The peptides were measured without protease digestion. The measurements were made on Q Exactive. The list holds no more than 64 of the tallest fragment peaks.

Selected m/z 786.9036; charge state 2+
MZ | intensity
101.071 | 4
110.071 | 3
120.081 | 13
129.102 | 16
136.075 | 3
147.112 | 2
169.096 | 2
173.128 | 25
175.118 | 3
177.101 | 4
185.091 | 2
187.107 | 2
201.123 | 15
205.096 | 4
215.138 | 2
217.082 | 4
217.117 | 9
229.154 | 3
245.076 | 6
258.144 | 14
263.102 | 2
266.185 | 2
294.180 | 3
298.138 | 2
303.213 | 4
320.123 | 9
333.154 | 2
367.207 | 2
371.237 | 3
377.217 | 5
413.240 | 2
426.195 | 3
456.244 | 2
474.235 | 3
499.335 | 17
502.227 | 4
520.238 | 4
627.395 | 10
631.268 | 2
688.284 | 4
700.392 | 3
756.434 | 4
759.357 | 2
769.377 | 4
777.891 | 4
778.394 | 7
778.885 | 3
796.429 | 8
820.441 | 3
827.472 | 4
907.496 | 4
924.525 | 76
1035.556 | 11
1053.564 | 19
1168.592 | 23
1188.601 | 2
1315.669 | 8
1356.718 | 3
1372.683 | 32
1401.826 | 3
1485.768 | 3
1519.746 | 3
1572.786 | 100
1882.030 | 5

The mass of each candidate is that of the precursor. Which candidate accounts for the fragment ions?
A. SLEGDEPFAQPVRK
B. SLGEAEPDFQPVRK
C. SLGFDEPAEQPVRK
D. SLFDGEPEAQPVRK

C, which is SLGFDEPAEQPVRK.

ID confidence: 0.99
Peak labels: 147.11 = y1, 303.21 = y2, 499.34 = y4, 627.40 = y5, 756.43 = y6, 827.47 = y7, 924.53 = y8, 1053.56 = y9, 1168.59 = y10, 1315.67 = y11, 1372.68 = y12, 1485.77 = y13, 201.12 = b2, 258.14 = b3, 520.24 = b5, 129.10 = y1-H2O, 907.50 = y8-NH3, 1035.56 = y9-H2O, 502.23 = b5-H2O, 631.27 = b6-H2O, 173.13 = a2, 777.89 = prec-H2O²⁺, 778.39 = prec-NH3²⁺, 169.10 = int PA, 177.10 = int GF-CO, 205.10 = int GF, 217.08 = int DE-CO, 245.08 = int DE, 263.10 = int FD, 298.14 = int EPA, 320.12 = int GFD, 426.20 = int PAEQ, 101.07 = immonium Q, 120.08 = immonium F